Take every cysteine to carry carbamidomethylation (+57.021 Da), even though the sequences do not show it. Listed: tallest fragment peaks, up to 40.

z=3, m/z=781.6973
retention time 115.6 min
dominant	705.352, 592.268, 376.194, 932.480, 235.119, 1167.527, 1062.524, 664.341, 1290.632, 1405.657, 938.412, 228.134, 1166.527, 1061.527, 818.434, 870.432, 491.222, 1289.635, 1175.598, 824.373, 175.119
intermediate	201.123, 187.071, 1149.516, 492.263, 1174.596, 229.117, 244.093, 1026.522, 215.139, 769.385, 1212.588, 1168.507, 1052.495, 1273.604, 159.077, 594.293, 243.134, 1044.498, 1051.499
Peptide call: QLQSWCQEAGEGVTFEFAQK [0.60]; none of these [0.40]
Annotated peaks:
y6-H2O 2+ 376.194
y6 769.385
y7 870.432
y9 1026.522
y11 1212.588

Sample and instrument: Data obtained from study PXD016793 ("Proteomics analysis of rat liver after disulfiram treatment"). Sample source (organism): Rattus norvegicus. Sample details: strain: Sprague-Dawley; material: liver; treatment: none (standard diet alone); dose: 0 mg/kg body weight; medium: standard diet; time: 12 weeks. Digestion enzyme: trypsin. These are HCD spectra acquired on Q Exactive.